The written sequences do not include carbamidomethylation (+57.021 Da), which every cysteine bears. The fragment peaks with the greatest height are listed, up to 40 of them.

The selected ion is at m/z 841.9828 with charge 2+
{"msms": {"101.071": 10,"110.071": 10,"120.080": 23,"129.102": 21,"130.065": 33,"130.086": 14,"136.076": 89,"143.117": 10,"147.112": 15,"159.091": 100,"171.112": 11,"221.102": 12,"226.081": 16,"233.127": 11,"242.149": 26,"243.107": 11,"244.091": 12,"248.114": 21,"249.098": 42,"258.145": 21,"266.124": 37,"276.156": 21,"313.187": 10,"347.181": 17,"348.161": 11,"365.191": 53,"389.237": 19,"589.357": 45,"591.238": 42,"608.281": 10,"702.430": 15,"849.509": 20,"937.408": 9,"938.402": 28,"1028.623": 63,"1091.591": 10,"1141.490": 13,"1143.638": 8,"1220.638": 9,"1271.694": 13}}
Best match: GLAAVQDPAALFIIQR (confidence 0.90)
Formula: C77H127N21O21
Share of listed intensity explained: 18%
Backbone bonds with an ion: 6 of 15
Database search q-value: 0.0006
From protein: DNA repair protein RadA (radA, A0AA87TFH8)
Protein positions: 279-294
Neutral mass: 1681.951 Da
Residues the ladder does not order: G1-L2, P8-R16
Fragment ions: 1028.623: y9, 1143.638: y10, 1271.694: y11, 171.112: b2, 242.149: b3, 313.187: b4, 143.117: a2, 101.071: immonium Q, 120.080: immonium F
Probable second peptide in the scan: QHVPYSQDWYENQFISLIEK, charge 3, m/z 842.08; its peaks: 147.112: y1, 266.124: b2, 276.156: y2, 365.191: b3, 389.237: y3, 589.357: y5, 849.509: y7, 1220.638: y10

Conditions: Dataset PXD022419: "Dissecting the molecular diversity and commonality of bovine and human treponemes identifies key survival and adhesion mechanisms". The sample: material: cell pellet. Proteolysis: trypsin. Instrument of acquisition: Q Exactive.